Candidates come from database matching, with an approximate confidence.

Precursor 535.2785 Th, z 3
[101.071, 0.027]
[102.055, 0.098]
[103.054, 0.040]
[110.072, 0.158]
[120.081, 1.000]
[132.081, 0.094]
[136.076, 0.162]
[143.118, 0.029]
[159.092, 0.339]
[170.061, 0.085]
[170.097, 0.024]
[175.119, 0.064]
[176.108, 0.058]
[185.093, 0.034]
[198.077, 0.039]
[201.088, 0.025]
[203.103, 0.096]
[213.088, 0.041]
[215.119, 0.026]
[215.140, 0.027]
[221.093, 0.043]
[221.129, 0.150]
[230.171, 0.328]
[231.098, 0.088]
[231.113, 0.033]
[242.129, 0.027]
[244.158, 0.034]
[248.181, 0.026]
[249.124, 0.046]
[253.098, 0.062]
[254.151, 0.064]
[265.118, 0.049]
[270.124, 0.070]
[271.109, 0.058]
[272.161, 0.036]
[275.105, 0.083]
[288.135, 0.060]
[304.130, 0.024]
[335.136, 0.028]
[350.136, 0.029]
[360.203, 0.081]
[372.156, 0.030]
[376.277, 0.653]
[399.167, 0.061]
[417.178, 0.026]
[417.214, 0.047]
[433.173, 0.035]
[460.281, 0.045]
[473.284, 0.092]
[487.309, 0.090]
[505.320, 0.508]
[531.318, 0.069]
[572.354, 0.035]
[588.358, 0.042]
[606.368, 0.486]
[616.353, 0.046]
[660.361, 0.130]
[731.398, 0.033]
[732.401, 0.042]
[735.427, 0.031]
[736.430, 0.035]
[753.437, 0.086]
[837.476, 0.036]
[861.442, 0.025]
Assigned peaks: 376.28 -> y1 +K[TMT6plex], 505.32 -> y2 +E, 606.37 -> y3 +T, 753.44 -> y4 +F, 288.14 -> b2 +WT, 417.18 -> b3 +E, 487.31 -> y2-H2O, 244.16 -> y2-H2O++, 588.36 -> y3-H2O, 735.43 -> y4-H2O, 270.12 -> b2-H2O, 399.17 -> b3-H2O, 203.10 -> internal TE-CO, 213.09 -> internal TE-H2O, 215.14 -> internal LT, 221.09 -> internal YG, 221.13 -> internal TF-CO, 231.10 -> internal TE, 231.11 -> internal TF-H2O, 249.12 -> internal TF, 254.15 -> internal GLT-H2O, 272.16 -> internal GLT, 350.14 -> internal EYG, 102.06 -> Imm-E, 120.08 -> Imm-F, 136.08 -> Imm-Y, 159.09 -> Imm-W, 230.17 -> tag ion
Match: WTEYGLTFTEK[TMT6plex]
ID confidence: 99%
Other possibilities: none
Modifications: a TMT 6/10/11-plex tag on K11 | Chemical formula: C73[13C]4H111N14[15N]O22 | Matched intensity: 72% | Bond coverage: 6 of 10 | Protein's organism: Homo sapiens | Stretches of unproven order: W1-T2, Y4-T7

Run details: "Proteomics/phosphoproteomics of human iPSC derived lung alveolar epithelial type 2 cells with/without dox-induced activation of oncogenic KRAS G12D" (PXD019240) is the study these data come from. The biological source of the sample is Homo sapiens. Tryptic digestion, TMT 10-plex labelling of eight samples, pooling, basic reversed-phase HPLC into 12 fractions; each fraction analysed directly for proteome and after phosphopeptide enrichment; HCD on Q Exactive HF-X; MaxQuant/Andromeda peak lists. Sample details: strain: iPSC line with NKX2-1 GFP and SFTPC tdTomato reporters; material: iPSC-derived alveolar epithelial type 2 cells; genotype: doxycycline-inducible KRAS G12D in AAVS1; extract: whole proteome; tmt mix: doxycycline vs vehicle. Digestion: trypsin. Instrument used: Q Exactive HF-X. Multiply charged fragments may be listed at their singly charged m/z, since the data were charge-deconvoluted.